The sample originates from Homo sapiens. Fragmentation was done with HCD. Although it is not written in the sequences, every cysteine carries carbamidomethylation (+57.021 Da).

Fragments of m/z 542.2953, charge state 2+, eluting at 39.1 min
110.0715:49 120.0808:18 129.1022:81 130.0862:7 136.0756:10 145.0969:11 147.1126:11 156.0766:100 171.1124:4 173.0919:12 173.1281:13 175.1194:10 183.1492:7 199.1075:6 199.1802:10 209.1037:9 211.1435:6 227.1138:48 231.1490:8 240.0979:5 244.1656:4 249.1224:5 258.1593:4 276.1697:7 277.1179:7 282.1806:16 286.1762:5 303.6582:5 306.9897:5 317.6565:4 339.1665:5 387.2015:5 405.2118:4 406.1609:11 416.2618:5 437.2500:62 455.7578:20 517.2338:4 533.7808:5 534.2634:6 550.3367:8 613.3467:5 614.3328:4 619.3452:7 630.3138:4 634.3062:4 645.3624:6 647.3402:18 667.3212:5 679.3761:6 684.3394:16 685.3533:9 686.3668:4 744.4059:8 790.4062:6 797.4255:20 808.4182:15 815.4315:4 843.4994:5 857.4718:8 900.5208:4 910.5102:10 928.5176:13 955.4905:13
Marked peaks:
* 156.0766 = y1
* 227.1138 = y2
* 437.2500 = y4
* 550.3367 = y5
* 679.3761 = y6
* 808.4182 = y7
* 955.4905 = y8
* 276.1697 = b2
* 405.2118 = b3
* 534.2634 = b4
* 647.3402 = b5
* 857.4718 = b7
* 928.5176 = b8
* 209.1037 = y2-18
* 790.4062 = y7-18
* 258.1593 = b2-18
* 387.2015 = b3-18
* 517.2338 = b4-17
* 630.3138 = b5-17
* 910.5102 = b8-18
* 455.7578 = b8-18^2
* 619.3452 = a5
* 900.5208 = a8
* 533.7808 = parent-17^2
* 183.1492 = internal IP-28
* 211.1435 = internal IP
* 249.1224 = internal FE-28
* 277.1179 = internal FE
* 282.1806 = internal PIA
* 406.1609 = internal FEE
* 110.0715 = imm H
* 120.0808 = imm F
Candidates, best first:
- KFEEIPIAH [0.99]
Precursor mass error: +0.0 ppm
Bonds covered: 7 of 8